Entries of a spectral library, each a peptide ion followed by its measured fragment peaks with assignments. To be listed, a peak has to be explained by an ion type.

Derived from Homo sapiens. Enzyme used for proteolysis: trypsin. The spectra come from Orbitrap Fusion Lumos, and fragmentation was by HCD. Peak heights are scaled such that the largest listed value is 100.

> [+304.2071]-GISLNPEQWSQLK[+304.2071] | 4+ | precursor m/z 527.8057
159.09;22 <immonium W>,
199.11;7 <int. PE-CO>,
216.10;5 <int. SQ>,
227.10;16 <int. PE>,
228.13;6 <int. LN>,
240.10;2 <int. EQ-H2O>,
258.11;2 <int. EQ>,
282.71;4 <y2^2>,
287.15;3 <int. QW-CO>,
305.21;6 <whole tag>,
315.15;3 <int. QW>,
337.15;3 <int. PEQ-H2O>,
355.16;36 <int. PEQ>,
362.24;15 <b1>,
447.33;7 <a2>,
451.32;100 <y1>,
469.20;3 <int. NPEQ>,
475.32;30 <b2>,
534.36;4 <a3>,
541.24;5 <int. PEQW>,
544.34;33 <b3-H2O>,
562.35;69 <b3>,
564.40;49 <y2>,
628.27;3 <int. PEQWS>,
647.44;8 <a4>,
657.43;8 <b4-H2O>,
660.37;2 <y8^2>,
660.87;4 <y8^2 M+1>,
675.44;46 <b4>,
692.46;16 <y3>,
756.33;2 <int. PEQWSQ>,
761.48;5 <y4-H2O>,
762.47;4 <y4-NH3>,
772.45;3 <b5-NH3>,
779.49;17 <y4>,
789.48;42 <b5>,
965.57;8 <y5>,
1015.57;6 <b7>,
1126.60;3 <b8-NH3>,
1143.63;3 <b8>
Conf.: near certain

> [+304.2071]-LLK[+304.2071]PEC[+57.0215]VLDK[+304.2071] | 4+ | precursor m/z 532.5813
199.11;3 <int. PE-CO>,
201.12;1 <int. LD-CO>,
227.10;7 <int. PE>,
229.12;1 <int. LD>,
305.21;5 <whole tag>,
387.13;7 <int. PEC[+57.0215]>,
418.30;7 <b1>,
451.32;21 <y1>,
482.35;100 <b3^2>,
486.20;1 <int. PEC[+57.0215]V>,
548.34;1 <y2-H2O>,
566.35;45 <y2>,
595.39;21 <b5^2>,
675.41;32 <b6^2>,
679.43;23 <y3>,
724.94;12 <b7^2>,
778.50;3 <y4>,
938.53;1 <y5>,
963.68;1 <b3>
Conf.: near certain

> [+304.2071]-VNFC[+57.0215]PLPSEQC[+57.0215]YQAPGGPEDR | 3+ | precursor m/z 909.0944
120.08;14 <immonium F>,
136.08;5 <immonium Y>,
167.08;4 <int. PS-H2O>,
175.12;19 <y1>,
185.09;5 <int. PS>,
290.15;9 <y2>,
292.13;4 <int. YQ>,
296.12;8 <int. PSE-H2O>,
305.21;5 <whole tag>,
314.13;6 <int. PSE>,
364.17;4 <y7^2>,
376.29;7 <a1>,
404.28;31 <b1>,
442.19;14 <int. PSEQ>,
452.16;5 <int. QC[+57.0215]Y>,
516.24;6 <y4>,
518.33;36 <b2>,
573.26;7 <y5>,
602.22;5 <int. PSEQC[+57.0215]>,
630.28;10 <y6>,
637.40;8 <a3>,
665.39;37 <b3>,
710.31;5 <y7-NH3>,
727.34;100 <y7>,
797.43;16 <a4>,
798.37;32 <y8>,
825.42;69 <b4>,
922.48;5 <b5>,
926.43;13 <y9>,
1007.57;17 <a6>,
1035.56;60 <b6>,
1089.49;15 <y10>,
1249.52;11 <y11>,
1250.53;14 <y11 M+1>,
1377.58;7 <y12>,
1378.59;8 <y12 M+1>,
1690.71;24 <y15>
Conf.: near certain

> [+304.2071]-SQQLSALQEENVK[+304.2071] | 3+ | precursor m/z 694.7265
451.32;100 <y1>,
520.31;28 <b2>,
648.36;59 <b3>,
761.45;30 <b4>,
848.48;26 <b5>,
919.52;57 <b6>,
1032.60;32 <b7>
Conf.: very likely